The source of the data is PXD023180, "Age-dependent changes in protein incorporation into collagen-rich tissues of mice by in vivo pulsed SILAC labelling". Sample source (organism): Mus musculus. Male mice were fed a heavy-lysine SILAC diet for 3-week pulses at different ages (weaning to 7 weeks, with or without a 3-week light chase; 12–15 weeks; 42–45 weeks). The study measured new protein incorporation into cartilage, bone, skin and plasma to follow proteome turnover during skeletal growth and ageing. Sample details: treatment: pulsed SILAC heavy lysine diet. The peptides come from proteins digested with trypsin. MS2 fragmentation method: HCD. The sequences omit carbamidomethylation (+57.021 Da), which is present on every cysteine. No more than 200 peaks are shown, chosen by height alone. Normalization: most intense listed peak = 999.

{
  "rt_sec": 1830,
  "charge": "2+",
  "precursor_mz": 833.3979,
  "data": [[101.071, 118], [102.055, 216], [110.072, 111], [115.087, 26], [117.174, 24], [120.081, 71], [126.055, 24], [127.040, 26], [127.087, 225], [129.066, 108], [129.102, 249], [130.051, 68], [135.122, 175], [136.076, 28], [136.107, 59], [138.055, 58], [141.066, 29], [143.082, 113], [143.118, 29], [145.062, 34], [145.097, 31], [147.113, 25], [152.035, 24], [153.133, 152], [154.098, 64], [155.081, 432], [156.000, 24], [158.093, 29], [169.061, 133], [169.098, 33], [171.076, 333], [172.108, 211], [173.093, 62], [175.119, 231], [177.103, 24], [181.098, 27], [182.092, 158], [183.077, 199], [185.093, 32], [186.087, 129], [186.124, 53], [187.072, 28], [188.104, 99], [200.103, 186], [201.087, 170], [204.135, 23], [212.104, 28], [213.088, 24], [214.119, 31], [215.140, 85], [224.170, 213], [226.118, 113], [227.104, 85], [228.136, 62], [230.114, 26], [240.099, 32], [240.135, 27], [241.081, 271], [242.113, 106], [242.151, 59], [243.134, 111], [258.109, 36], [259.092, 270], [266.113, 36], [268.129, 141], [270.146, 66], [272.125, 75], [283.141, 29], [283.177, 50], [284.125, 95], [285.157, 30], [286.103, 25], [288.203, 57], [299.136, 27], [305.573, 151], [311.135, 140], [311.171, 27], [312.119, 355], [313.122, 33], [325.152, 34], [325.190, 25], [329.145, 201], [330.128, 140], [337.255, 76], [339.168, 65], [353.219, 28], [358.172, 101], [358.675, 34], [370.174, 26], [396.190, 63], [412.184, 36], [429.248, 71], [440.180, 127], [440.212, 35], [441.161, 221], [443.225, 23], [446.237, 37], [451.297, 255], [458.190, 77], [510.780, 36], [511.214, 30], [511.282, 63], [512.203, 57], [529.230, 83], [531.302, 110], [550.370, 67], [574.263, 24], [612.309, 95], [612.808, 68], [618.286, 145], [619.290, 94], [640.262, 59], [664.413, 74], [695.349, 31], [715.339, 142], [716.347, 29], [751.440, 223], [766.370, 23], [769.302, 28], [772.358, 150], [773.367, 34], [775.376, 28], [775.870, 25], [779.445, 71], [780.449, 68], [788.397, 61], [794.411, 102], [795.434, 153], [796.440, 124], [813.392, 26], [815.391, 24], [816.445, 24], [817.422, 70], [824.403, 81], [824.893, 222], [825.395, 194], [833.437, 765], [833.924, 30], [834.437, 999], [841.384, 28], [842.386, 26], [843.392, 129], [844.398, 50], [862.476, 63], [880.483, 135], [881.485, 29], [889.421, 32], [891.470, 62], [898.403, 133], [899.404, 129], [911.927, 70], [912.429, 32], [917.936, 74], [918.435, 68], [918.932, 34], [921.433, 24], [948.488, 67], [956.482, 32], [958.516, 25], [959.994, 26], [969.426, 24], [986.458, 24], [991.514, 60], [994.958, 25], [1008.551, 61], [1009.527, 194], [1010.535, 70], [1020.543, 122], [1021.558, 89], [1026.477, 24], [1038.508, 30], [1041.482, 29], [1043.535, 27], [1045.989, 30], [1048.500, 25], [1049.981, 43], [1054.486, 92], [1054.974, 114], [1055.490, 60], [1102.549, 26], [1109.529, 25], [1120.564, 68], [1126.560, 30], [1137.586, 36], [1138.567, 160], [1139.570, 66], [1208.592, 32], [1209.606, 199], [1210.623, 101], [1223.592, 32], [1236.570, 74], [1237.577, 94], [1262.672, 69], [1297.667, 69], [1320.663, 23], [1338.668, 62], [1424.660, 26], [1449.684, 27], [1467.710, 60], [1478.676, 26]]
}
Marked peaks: y1 +K(+6) (153.13) | y2 +A (224.17) | y3 +L (337.26) | y4 +N (451.30) | y5 +V (550.37) | y6 +N (664.41) | y7 +S (751.44) | y9 +EQ (1008.55) | y10 +E (1137.59) | b2 +QA (200.10) | b3 +E (329.15) | b4 +E (458.19) | b5 +A (529.23) | y1-H2O (135.12) | y1-NH3 (136.11) | y8-NH3 (862.48) | y9-NH3 (991.51) | y10-NH3 (1120.56) | y13-NH3 (1449.68) | b2-H2O (182.09) | b2-NH3 (183.08) | b3-H2O (311.14) | b3-NH3 (312.12) | b4-H2O (440.18) | b4-NH3 (441.16) | b5-H2O (511.21) | b5-NH3 (512.20) | b6-H2O (640.26) | b7-H2O (769.30) | a1 (101.07) | a2 (172.11) | parent-H2O 2+ (824.40) | parent-NH3 2+ (824.89) | int. AEE (330.13) | immonium E (102.06) | b3-NH3 isotope (313.12) | parent-NH3 2+ isotope (825.40)
Possible peptides:
- QAEEAEEQSNVNLAK(+6) - 85%
Chemical formula: C61[13C]6H110N20O29
Monoisotopic mass: 1664.7949 Da
Bonds covered: 12 of 14
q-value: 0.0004
Measured neutral mass: 1664.781 Da
Order not shown by the fragments: Q1-A2, E7-Q8